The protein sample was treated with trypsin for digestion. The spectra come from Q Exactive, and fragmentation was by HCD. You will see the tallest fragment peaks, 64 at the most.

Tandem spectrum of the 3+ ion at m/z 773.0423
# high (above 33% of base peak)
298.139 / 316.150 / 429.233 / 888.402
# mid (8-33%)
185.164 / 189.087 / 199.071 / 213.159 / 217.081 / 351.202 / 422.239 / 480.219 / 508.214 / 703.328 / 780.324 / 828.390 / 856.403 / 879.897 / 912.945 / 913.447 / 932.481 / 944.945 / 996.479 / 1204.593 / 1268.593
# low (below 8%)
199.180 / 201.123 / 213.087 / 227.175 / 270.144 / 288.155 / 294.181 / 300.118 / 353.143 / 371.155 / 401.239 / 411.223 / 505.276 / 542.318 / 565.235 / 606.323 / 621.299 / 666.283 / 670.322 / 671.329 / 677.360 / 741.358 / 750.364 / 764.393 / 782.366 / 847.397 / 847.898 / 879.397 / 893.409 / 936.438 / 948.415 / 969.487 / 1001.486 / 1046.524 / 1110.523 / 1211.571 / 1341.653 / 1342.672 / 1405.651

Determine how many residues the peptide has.
Number of residues: 23.

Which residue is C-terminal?
Lysine [K].

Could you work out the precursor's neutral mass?
Computed: 2316.105 Da. Method: (m/z − 1.00728) × 3.

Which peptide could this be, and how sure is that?
DTVIIPDSAHGTNPASATM[Oxidation]AGFK
Confidence in the match: confident

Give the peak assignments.
| m/z | ion |
|---|---|
| 294.181 | y2 |
| 351.202 | y3 |
| 422.239 | y4 |
| 670.322 | y6 |
| 741.358 | y7 |
| 828.390 | y8 |
| 996.479 | y10 |
| 1110.523 | y11 |
| 1211.571 | y12 |
| 1268.593 | y13 |
| 1405.651 | y14 |
| 703.328 | y14^2+ |
| 782.366 | y16^2+ |
| 888.402 | y18^2+ |
| 944.945 | y19^2+ |
| 1001.486 | y20^2+ |
| 217.081 | b2 |
| 316.150 | b3 |
| 429.233 | b4 |
| 542.318 | b5 |
| 505.276 | y5-CH4SO |
| 606.323 | y6-CH4SO |
| 677.360 | y7-CH4SO |
| 764.393 | y8-CH4SO |
| 932.481 | y10-CH4SO |
| 1046.524 | y11-CH4SO |
| 1204.593 | y13-CH4SO |
| 1341.653 | y14-CH4SO |
| 671.329 | y14-CH4SO^2+ |
| 750.364 | y16-CH4SO^2+ |
| 856.403 | y18-CH4SO^2+ |
| 879.397 | y18-H2O^2+ |
| 879.897 | y18-NH3^2+ |
| 912.945 | y19-CH4SO^2+ |
| 936.438 | y19-NH3^2+ |
| 969.487 | y20-CH4SO^2+ |
| 199.071 | b2-H2O |
| 298.139 | b3-H2O |
| 411.223 | b4-H2O |
| 189.087 | a2 |
| 288.155 | a3 |
| 401.239 | a4 |
| 185.164 | internal VI-CO |
| 199.180 | internal II-CO |
| 201.123 | internal TV |
| 213.087 | internal PD |
| 213.159 | internal VI |
| 227.175 | internal II |
| 300.118 | internal PDS |
| 371.155 | internal PDSA |
| 508.214 | internal PDSAH |
| 565.235 | internal PDSAHG |
| 913.447 | y19-CH4SO^2+ iso1 |